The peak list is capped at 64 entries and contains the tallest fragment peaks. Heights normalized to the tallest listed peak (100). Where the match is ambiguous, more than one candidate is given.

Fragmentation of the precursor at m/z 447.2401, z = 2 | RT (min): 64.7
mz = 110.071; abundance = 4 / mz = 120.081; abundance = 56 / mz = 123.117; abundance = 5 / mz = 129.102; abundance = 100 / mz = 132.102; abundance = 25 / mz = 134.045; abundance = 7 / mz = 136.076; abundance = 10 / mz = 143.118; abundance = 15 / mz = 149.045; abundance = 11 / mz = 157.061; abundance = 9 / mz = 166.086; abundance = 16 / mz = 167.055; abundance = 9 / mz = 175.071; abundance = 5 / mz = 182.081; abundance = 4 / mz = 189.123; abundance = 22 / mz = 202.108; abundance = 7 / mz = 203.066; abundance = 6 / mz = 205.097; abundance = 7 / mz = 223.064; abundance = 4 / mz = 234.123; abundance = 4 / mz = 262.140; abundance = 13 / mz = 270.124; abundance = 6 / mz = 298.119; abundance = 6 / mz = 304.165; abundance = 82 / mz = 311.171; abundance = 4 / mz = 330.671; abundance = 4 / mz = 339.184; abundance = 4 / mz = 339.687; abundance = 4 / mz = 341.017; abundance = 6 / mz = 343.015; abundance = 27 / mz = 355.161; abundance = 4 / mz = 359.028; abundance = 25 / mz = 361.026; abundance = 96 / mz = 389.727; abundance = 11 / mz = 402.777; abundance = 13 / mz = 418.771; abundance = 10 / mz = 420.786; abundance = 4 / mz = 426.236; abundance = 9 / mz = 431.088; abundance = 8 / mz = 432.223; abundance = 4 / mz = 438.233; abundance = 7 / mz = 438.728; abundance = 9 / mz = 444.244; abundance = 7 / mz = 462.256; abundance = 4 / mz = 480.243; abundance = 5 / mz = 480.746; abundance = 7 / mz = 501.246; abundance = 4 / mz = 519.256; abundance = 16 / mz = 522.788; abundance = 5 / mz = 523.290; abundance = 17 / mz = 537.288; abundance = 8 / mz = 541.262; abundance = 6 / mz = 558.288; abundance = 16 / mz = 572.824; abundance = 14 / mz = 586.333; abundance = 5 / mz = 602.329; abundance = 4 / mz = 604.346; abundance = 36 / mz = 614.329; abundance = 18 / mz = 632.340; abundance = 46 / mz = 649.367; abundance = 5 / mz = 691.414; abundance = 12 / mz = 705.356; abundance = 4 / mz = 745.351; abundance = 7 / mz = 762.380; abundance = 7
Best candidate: SDKLNFGL
Match confidence: 99%
Formula: C40H64N10O13 | Calculated mass: 892.4654 Da | Taxon: Homo sapiens | Order taken from the database: S1-D2, K3-L4
Peak annotations:
mz,ion
132.102,y1
189.123,y2
691.414,y6
203.066,b2
444.244,b4
558.288,b5
705.356,b6
762.380,b7
432.223,y4-18
426.236,b4-18
541.262,b5-17
745.351,b7-17
175.071,a2
438.233,precursor-18^2
438.728,precursor-17^2
120.081,immonium F

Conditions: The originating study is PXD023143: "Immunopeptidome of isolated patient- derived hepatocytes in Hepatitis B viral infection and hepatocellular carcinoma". Organism of origin: Homo sapiens. Sample details: extract: HLA-I bound peptides (immunoprecipitation). The peptides under study were measured in the absence of a protease digestion step. Fragmentation by HCD; spectra measured on Orbitrap Fusion Lumos.